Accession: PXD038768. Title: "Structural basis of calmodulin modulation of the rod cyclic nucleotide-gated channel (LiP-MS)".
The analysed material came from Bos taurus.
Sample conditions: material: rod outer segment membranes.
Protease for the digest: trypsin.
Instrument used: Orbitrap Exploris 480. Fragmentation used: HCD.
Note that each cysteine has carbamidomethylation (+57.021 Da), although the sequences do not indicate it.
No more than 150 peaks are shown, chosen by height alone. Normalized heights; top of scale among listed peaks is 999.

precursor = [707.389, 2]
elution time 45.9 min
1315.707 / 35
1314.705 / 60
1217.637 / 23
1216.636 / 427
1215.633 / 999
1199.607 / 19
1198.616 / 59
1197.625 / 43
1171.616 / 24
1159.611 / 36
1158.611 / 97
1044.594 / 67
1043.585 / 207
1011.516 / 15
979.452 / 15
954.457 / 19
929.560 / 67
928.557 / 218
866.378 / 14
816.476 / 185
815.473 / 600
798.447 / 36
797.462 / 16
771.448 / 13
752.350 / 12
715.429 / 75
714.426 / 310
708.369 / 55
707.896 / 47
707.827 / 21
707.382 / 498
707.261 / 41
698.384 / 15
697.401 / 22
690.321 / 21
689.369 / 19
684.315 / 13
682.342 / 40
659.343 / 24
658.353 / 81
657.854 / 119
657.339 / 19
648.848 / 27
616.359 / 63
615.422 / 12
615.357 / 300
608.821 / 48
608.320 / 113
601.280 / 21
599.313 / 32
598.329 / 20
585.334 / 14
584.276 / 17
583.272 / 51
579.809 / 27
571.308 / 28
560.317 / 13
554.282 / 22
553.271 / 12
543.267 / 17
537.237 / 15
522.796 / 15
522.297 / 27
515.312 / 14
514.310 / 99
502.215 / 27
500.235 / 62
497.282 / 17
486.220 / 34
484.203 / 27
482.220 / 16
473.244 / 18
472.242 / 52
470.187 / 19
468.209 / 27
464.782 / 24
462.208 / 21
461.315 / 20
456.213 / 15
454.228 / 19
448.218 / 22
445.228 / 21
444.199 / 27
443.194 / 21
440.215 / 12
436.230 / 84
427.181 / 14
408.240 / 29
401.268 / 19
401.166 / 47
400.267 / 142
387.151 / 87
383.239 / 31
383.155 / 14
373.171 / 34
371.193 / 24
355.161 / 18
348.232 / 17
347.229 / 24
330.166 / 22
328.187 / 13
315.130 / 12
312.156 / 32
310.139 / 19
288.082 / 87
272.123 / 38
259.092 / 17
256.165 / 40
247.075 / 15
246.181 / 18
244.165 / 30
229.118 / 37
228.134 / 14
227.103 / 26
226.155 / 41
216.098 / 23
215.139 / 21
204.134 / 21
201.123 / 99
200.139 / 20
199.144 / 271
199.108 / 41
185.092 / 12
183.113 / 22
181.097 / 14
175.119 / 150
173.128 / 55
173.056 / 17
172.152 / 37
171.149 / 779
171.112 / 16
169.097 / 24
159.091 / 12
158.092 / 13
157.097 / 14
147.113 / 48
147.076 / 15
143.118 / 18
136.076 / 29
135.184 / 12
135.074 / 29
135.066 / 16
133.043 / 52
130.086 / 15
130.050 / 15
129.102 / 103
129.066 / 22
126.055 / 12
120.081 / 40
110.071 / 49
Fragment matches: 175.119 y1 +R, 400.267 y3 +PK, 514.310 y4 +N, 615.357 y5 +T, 714.426 y6 +V, 815.473 y7 +T, 408.240 y7^2, 928.557 y8 +L, 464.782 y8^2, 1043.585 y9 +D, 522.297 y9^2, 1158.611 y10 +D, 579.809 y10^2, 1215.633 y11 +G, 608.320 y11^2, 1314.705 y12 +V, 657.854 y12^2, 199.144 b2 +VV, 256.165 b3 +G, 371.193 b4 +D, 486.220 b5 +D, 158.092 y1-NH3, 383.239 y3-NH3, 497.282 y4-NH3, 598.329 y5-NH3, 697.401 y6-NH3, 797.462 y7-H2O, 798.447 y7-NH3, 1197.625 y11-H2O, 1198.616 y11-NH3, 648.848 y12-H2O^2, 468.209 b5-H2O, 682.342 b7-H2O, 171.149 a2, 698.384 p-H2O^2, 129.102 int. VG-CO, 157.097 int. VG, 173.056 int. GD, 173.128 int. TV-CO, 183.113 int. TV-H2O, 201.123 int. TV, 215.139 int. LT, 216.098 int. TN, 226.155 int. PK, 229.118 int. DL, 272.123 int. VGD, 288.082 int. GDD, 312.156 int. DLT-H2O, 330.166 int. DLT, 387.151 int. VGDD, 401.166 int. GDDL, 172.152 a2 isotope, 401.268 y3 isotope, 515.312 y4 isotope, 522.796 y9^2 isotope, 608.821 y11^2 isotope, 616.359 y5 isotope, 658.353 y12^2 isotope, 715.429 y6 isotope, 816.476 y7 isotope, 929.560 y8 isotope, 1044.594 y9 isotope, 1159.611 y10 isotope, 1216.636 y11 isotope, 1217.637 y11 2nd isotope, 1315.707 y12 isotope
Candidates:
#1 VVGDDLTVTNPKR [99%]
Elemental formula: C60H104N18O21
Monoisotopic mass: 1412.7623 Da
Share of listed intensity explained: 74%
Backbone bonds with an ion: 11 of 12
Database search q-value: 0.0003